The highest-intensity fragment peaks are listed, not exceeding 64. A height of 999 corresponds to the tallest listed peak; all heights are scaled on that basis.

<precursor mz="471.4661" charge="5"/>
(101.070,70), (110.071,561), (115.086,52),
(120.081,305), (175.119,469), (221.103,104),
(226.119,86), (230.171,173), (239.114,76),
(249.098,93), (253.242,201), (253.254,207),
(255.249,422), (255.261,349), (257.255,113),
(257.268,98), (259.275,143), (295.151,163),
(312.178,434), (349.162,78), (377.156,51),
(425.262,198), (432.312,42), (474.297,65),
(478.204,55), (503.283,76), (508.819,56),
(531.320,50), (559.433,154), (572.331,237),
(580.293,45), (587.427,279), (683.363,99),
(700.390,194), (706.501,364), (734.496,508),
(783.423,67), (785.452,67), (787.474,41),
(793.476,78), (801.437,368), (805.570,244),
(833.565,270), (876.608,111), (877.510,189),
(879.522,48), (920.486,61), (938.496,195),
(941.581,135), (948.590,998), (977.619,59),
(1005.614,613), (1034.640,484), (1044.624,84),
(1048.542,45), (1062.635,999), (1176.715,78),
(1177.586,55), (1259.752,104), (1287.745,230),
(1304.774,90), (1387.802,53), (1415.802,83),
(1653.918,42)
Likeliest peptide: (+229.16)-K(+229.16)FVDGGPQQHTQFIHR
Match probability: 0.99
Error: +3.6 ppm; Backbone bonds with an ion: 14 of 15; Protein match: Purple acid phosphatase (MGAL_10B050541, A0A8B6CEP5); Protein positions: 84-99; Species: Mytilus galloprovincialis; Neutral mass: 2352.294 Da; Stretches of unproven order: P7-Q8
Peaks accounted for: 101.070 is immonium Q | 110.071 is immonium H | 120.081 is immonium F | 175.119 is y1 | 221.103 is int. HT-H2O | 226.119 is int. PQ | 230.171 is tag ion | 239.114 is int. HT | 295.151 is y2-NH3 | 312.178 is y2 | 425.262 is y3 | 559.433 is a1 | 572.331 is y4 | 587.427 is b1 | 683.363 is y5-NH3 | 700.390 is y5 | 706.501 is a2 | 734.496 is b2 | 783.423 is y6-H2O | 801.437 is y6 | 805.570 is a3 | 833.565 is b3 | 920.486 is y7-H2O | 938.496 is y7 | 948.590 is b4 | 977.619 is a5 | 1005.614 is b5 | 1034.640 is a6 | 1044.624 is b6-H2O | 1048.542 is y8-H2O | 1062.635 is b6 | 1177.586 is y9-NH3 | 1259.752 is a8 | 1287.745 is b8 | 1387.802 is a9 | 1415.802 is b9 | 1653.918 is b11

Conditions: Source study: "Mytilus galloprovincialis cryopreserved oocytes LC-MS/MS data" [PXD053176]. Sample: Mytilus galloprovincialis. Conditions of this sample: material: oocytes; multiplexed conditions: seawater control, DMSO 1.5 M, ethylene glycol 1.5 M, each cryoprotectant with flash freezing or monitored slow freezing; fraction: 7. Proteins were subjected to digestion with trypsin. These spectra were measured on LTQ Orbitrap Elite.